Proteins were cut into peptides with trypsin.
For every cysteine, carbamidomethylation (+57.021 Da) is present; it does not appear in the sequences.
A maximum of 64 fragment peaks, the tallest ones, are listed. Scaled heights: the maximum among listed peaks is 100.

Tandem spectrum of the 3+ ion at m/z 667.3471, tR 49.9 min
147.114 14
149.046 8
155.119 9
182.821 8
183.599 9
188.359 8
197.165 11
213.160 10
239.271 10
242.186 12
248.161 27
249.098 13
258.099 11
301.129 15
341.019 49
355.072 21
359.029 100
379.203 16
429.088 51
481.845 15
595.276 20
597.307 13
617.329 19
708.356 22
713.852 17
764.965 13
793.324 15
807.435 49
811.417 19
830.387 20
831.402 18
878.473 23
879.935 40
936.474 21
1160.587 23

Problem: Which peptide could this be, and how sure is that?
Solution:
1. KIVAYHESGHAVISEMTK [99%]

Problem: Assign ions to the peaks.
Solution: 147.114 y1; 242.186 b2; 248.161 y2; 379.203 y3; 595.276 y5; 597.307 b11 2+; 708.356 y6; 807.435 y7; 811.417 b15 2+; 830.387 y15 2+; 878.473 y8; 879.935 y16 2+; 936.474 y17 2+

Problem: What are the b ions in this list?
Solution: b2, b11 and b15.